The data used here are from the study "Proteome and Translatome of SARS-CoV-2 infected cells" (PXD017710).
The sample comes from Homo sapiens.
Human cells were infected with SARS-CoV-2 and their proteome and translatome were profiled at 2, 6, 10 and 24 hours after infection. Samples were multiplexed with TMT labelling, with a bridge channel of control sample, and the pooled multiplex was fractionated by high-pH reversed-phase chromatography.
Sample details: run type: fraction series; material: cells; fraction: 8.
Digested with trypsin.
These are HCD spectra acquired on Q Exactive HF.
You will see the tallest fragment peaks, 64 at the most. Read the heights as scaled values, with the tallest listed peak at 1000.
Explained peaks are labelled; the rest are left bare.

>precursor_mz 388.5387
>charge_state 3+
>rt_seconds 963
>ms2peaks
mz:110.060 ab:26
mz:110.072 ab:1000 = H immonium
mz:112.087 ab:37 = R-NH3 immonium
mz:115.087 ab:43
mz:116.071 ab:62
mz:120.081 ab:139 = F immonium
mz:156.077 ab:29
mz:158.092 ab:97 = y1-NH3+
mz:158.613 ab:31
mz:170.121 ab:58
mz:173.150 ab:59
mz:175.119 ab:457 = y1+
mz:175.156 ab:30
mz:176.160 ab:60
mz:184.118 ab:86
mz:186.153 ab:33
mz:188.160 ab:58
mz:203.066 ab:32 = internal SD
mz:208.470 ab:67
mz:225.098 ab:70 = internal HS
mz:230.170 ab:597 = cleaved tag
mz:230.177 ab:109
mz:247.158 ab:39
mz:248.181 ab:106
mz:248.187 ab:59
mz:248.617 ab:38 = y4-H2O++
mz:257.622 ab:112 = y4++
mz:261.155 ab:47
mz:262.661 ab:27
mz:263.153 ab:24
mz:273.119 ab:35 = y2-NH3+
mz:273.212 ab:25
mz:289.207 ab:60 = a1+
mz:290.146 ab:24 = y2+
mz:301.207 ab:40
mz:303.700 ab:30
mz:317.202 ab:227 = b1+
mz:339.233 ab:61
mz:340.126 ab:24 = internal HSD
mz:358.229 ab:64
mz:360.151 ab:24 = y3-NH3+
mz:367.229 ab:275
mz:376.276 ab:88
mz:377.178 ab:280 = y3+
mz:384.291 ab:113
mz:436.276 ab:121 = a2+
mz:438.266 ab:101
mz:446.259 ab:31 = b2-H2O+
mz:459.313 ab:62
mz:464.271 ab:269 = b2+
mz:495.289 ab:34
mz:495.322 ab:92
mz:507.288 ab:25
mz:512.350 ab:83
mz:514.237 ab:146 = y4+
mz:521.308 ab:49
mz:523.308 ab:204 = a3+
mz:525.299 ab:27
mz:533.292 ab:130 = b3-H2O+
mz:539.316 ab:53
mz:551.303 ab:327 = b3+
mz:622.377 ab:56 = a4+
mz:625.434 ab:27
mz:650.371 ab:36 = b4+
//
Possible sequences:
* [+229.1629]-SFSVHSDR	firm
Modified residues: a TMT 6/10/11-plex tag on the N-terminus
Molecular formula: C47[13C]4H79N14[15N]O16
Monoisotopic mass: 1162.5934 Da
Precursor mass error: +0.8 ppm
Explained intensity: 67%
Cleavages seen: 7 of 7
Protein match: Neurobeachin-like protein 1 (NBEAL1, Q6ZS30)
Location: 1406-1413
Neutral mass: 1162.594 Da
Stretches of unproven order: none